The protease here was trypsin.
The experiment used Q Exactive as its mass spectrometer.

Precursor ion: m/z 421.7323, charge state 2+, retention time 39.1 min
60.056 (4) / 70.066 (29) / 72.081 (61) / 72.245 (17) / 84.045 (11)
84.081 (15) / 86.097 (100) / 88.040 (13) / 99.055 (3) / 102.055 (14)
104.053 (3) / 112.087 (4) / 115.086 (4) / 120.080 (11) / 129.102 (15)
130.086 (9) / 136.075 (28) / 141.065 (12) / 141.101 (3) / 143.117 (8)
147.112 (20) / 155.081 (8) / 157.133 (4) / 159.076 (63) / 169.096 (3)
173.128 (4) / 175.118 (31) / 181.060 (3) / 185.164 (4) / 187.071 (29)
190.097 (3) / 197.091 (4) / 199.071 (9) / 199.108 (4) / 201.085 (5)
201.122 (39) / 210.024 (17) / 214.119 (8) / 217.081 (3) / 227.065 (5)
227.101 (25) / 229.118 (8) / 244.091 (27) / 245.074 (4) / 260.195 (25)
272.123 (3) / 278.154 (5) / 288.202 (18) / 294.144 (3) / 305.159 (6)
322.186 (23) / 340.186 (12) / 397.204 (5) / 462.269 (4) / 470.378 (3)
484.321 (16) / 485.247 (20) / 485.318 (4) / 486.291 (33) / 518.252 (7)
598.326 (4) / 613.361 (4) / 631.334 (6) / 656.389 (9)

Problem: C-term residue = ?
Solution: K = lysine.

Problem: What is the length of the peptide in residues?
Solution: Peptide length = 8 residues.

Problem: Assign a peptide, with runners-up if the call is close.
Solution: DAGLPELK (98%)

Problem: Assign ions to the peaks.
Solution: [(147.112, "y1 +K"), (260.195, "y2 +L"), (486.291, "y4 +PE"), (656.389, "y6 +GL"), (187.071, "b2 +DA"), (244.091, "b3 +G"), (129.102, "y1-H2O"), (130.086, "y1-NH3"), (88.040, "a1"), (159.076, "a2"), (340.186, "int(LPE)"), (397.204, "int(GLPE)"), (70.066, "Imm-P"), (84.045, "Imm-E-H2O"), (84.081, "Imm-K-NH3"), (86.097, "Imm-L/I"), (102.055, "Imm-E")]

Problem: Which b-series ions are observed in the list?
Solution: b2 and b3.